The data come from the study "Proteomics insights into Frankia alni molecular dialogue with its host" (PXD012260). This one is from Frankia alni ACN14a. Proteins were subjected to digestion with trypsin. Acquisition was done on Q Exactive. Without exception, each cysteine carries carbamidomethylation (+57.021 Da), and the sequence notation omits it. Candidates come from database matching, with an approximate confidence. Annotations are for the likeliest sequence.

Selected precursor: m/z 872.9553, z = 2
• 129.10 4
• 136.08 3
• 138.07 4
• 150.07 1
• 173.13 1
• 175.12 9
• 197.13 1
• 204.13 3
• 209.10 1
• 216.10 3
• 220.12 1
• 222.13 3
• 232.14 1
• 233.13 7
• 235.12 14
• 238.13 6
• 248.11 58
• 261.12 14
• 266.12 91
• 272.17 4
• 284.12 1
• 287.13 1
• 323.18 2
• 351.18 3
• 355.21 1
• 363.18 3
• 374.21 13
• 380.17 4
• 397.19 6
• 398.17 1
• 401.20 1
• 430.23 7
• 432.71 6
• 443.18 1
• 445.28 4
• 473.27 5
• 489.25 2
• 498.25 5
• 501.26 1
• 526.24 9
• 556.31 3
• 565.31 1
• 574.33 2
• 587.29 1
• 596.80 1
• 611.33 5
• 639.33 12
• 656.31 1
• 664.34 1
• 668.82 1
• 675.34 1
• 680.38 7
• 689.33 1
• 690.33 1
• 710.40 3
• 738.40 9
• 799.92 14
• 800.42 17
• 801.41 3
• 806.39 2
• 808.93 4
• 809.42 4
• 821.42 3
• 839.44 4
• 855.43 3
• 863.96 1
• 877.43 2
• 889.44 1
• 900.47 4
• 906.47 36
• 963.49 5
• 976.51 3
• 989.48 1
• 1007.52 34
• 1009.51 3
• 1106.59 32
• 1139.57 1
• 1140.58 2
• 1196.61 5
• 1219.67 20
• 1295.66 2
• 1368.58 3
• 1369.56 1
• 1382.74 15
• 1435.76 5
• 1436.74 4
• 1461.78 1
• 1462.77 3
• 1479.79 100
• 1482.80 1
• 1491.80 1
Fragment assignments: 175.12: y1; 680.38: y6; 809.42: y7; 906.47: y8; 1007.52: y9; 1106.59: y10; 1219.67: y11; 1382.74: y12; 1479.79: y13; 808.93: y14^2; 266.12: b3; 363.18: b4; 526.24: b5; 639.33: b6; 738.40: b7; 839.44: b8; 889.44: y8-NH3; 1461.78: y13-H2O; 799.92: y14-H2O^2; 248.11: b3-H2O; 821.42: b8-H2O; 238.13: a3; 498.25: a5; 611.33: a6; 710.40: a7; 863.96: parent-H2O^2; 209.10: internal AH; 233.13: internal PY-CO; 235.12: internal HP; 261.12: internal PY; 374.21: internal PYL; 473.27: internal PYLV; 574.33: internal PYLVT; 136.08: immonium Y; 800.42: y14-H2O^2+i
Best candidate: GAHPYLVTPEYTVAAR
Confidence: confident
Formula: C80H121N21O23; Matched intensity: 81%; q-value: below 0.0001; Protein match: Luciferase-like domain-containing protein (FRAAL3709, Q0RJG0); Protein positions: 147-162; Taxon: Frankia alni; Neutral mass: 1743.896 Da